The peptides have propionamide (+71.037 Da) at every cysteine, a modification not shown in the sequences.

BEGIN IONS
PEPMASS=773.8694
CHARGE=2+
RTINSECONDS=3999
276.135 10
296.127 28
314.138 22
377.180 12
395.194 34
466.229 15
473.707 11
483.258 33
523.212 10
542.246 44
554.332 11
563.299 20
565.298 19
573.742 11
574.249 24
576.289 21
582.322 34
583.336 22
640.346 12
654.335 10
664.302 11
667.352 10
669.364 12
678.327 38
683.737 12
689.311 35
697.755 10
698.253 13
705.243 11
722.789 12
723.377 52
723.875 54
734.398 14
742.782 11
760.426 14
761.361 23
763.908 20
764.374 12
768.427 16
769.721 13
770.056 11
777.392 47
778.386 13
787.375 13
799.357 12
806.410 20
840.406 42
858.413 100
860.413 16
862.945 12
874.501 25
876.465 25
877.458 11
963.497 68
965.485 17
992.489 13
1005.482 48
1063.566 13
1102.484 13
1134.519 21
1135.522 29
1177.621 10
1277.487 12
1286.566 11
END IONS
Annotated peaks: 664.30 y(5)+ | 761.36 y(6)+ +P | 858.41 y(7)+ +P | 1005.48 y(8)+ +F | 1134.52 y(9)+ +E | 314.14 b(3)+ +DPT | 542.25 b(5)+ +VE | 689.31 b(6)+ +F | 840.41 y(7)-H2O+ | 296.13 b(3)-H2O+ | 395.19 b(4)-H2O+ | 1135.52 y(9)+ isotope
Candidate sequences:
- DPTVEFPPDLCSR: very high, 99%
Elemental formula: C67H103N17O23S | Bonds covered: 6 of 12 | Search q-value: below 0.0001 | Protein match: Cytoplasmic dynein 1 heavy chain 1 (DYNC1H1, Q14204) | Protein positions: 3683-3695 | Taxon: Homo sapiens | Observed mass: 1545.724 Da
Further peaks fit a co-eluting peptide: VPTANVSVVDLTCR/2 at m/z 772.91, with 483.26 b(5)+ | 563.30 y(4)+ | 582.32 b(6)+ | 678.33 y(5)+ | 768.43 b(8)+ | 777.39 y(6)+ | 876.47 y(7)+ | 963.50 y(8)+

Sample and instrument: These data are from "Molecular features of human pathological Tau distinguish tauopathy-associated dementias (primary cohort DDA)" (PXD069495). Source organism: Homo sapiens. Recorded for this sample: material: cerebral cortex; clinical group: Alzheimer disease; extract: sarkosyl-insoluble fraction. The sample was digested using trypsin. The peptides were measured on timsTOF Pro.